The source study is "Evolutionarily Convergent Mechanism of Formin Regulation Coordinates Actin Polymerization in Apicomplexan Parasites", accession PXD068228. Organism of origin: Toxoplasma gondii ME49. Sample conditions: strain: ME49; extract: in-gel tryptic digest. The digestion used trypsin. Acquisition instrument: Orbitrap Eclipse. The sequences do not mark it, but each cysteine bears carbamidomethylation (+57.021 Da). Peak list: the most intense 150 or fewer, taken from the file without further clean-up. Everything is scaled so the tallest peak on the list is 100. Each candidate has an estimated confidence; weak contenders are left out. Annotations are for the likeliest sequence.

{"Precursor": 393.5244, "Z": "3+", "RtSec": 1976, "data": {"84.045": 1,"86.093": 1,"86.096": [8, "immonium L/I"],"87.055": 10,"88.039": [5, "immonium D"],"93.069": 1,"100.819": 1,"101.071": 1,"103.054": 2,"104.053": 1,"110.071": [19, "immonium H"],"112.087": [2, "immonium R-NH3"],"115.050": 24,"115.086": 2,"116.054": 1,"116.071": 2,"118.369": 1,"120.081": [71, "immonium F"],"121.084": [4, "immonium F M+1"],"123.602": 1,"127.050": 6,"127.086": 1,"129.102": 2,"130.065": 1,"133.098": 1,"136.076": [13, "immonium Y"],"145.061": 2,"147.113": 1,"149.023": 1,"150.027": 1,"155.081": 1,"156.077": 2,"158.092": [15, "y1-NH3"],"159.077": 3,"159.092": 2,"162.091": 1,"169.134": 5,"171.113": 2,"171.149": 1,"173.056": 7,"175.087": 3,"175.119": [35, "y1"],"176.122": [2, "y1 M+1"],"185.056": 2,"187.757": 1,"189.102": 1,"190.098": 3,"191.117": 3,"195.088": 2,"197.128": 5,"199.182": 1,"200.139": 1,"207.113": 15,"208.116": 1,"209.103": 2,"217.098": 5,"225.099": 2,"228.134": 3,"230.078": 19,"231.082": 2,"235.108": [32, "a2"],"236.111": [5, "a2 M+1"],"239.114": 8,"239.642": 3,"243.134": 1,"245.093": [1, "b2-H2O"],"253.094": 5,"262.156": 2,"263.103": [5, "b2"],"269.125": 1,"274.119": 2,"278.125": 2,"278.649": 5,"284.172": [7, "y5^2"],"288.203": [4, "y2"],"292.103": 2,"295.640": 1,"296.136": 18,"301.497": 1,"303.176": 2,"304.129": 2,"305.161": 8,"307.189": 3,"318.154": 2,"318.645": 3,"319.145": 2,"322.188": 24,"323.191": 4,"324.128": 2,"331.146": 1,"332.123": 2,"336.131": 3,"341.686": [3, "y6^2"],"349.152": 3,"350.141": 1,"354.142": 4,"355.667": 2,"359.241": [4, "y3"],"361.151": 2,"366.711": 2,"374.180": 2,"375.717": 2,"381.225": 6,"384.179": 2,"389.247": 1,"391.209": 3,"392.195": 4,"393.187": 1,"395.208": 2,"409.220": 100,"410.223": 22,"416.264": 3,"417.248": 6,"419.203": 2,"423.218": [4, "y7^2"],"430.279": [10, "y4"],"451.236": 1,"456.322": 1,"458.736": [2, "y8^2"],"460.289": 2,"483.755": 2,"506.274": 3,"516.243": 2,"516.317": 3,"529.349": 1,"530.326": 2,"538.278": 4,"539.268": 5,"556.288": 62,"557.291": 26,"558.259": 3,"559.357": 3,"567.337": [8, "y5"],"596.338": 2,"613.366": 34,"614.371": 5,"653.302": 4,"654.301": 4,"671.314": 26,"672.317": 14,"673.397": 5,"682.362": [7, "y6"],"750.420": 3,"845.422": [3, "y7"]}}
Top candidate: FDAYDHAALR
Confidence in the match: 0.99
Formula: C53H75N15O16
Precursor error: -0.2 ppm
Intensity explained: 29%
Bond coverage: 8 of 9
Order taken from the database: F1-D2
Further peaks fit a co-eluting peptide: THGIPVTDHPVIER/4 at m/z 393.46, with 239.11: b2 | 296.14: b3 | 409.22: b4 | 417.25: y3 | 506.27: b5 | 516.32: y4 | 613.37: y5